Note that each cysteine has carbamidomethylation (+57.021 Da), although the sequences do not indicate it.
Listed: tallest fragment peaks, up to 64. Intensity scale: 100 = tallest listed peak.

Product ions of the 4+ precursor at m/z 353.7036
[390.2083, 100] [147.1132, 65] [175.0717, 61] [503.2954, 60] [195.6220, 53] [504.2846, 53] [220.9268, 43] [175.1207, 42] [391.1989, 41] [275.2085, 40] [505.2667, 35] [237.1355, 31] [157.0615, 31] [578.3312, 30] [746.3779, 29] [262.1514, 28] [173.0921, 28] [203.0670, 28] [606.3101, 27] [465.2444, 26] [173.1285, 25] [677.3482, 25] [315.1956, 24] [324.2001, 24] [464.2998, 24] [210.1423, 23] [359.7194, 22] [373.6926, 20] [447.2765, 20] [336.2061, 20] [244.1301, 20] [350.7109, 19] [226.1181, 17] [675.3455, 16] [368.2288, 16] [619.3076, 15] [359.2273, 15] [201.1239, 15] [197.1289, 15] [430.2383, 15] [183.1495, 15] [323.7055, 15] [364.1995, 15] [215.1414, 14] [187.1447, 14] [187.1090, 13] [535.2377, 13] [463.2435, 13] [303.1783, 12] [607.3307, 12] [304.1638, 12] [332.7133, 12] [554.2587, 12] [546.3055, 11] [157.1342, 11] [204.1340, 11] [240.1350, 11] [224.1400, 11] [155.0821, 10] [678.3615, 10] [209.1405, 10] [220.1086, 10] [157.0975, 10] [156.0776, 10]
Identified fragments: 147.1132: y1, 275.2085: y2, 195.6220: y3++, 505.2667: y4, 606.3101: y5, 677.3482: y6, 464.2998: b4, 332.7133: b6++, 368.2288: b7++, 187.1090: y3-NH3++, 244.1301: y4-H2O++, 447.2765: b4-NH3, 224.1400: b4-NH3++, 323.7055: b6-H2O++, 324.2001: b6-NH3++, 359.2273: b7-H2O++, 359.7194: b7-NH3++, 336.2061: internal-VVH
Best match: KVVHVTAATDDKK
Estimated probability: 0.99
Chemical formula: C61H106N18O20 | Precursor mass error: +1.6 ppm | Matched intensity: 30% | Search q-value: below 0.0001 | Protein's organism: Bombyx mori | Stretches of unproven order: K1-H4, V5-T6

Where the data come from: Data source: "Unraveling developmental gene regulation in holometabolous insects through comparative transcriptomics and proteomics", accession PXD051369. Organism(s): Bombyx mori. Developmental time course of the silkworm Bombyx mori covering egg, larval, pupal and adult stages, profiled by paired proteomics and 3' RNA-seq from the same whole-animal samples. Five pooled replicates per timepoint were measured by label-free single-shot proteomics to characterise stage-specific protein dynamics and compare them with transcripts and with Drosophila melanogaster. Protein cleavage by trypsin. The mass spectrometer used was Orbitrap Exploris 480, with HCD as the fragmentation method.